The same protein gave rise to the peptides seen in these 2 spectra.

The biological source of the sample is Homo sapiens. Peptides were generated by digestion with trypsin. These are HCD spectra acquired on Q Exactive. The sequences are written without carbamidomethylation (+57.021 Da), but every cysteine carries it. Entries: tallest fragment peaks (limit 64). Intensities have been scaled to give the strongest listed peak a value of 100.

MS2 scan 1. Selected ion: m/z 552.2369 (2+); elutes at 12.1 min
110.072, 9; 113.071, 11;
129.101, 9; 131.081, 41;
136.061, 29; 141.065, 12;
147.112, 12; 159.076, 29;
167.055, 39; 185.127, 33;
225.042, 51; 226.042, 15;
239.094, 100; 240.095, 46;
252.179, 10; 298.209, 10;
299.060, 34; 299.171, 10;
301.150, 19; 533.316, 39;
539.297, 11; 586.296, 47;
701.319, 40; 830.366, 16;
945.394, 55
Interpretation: ASDEDCQLR(+10), 99%
Identified fragments:
- a(2), 131.081
- b(2)-H2O, 141.065
- b(2), 159.076
- y(1), 185.127
- y(2), 298.209
- y(4), 586.296
- y(5), 701.319
- y(6), 830.366
- y(7), 945.394

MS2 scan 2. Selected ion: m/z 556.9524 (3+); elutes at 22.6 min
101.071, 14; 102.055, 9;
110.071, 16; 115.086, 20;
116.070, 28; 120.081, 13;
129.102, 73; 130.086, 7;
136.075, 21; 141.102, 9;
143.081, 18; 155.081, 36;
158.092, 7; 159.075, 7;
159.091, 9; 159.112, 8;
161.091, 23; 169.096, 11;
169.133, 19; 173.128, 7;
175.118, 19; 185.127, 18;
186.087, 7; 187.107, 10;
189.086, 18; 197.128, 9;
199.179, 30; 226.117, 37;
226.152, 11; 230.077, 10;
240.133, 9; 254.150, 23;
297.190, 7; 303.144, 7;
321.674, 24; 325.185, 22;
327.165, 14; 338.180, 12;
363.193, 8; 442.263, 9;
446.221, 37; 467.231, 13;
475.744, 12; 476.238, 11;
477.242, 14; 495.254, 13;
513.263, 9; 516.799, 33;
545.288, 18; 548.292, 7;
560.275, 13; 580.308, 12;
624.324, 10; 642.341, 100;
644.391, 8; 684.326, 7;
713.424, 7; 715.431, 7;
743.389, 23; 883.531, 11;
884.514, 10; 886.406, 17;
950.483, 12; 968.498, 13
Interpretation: STPGVASTPQTPVSSSR(+10), 99%
Identified fragments:
- imm. Q, 101.071
- a(2), 161.091
- y(1), 185.127
- b(2), 189.086
- y(2)-H2O, 254.150
- y(6)^2, 321.674
- PGVA internal, 325.185
- TPQ internal, 327.165
- y(7)-H2O^2, 363.193
- y(4), 446.221
- y(9)-H2O^2, 475.744
- y(9)-NH3^2, 476.238
- b(6)-H2O, 495.254
- b(6), 513.263
- y(5), 545.288
- y(6)-H2O, 624.324
- y(6), 642.341
- y(7), 743.389
- y(9)-H2O, 950.483
- y(9), 968.498

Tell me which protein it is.
Myb/SANT-like DNA-binding domain-containing protein 7 (MSANTD7, A0A1W2PQ72).

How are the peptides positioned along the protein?
ASDEDCQLR (158-166), STPGVASTPQTPVSSSR (233-249).

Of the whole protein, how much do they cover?
26 of 361 amino acid residues (7%).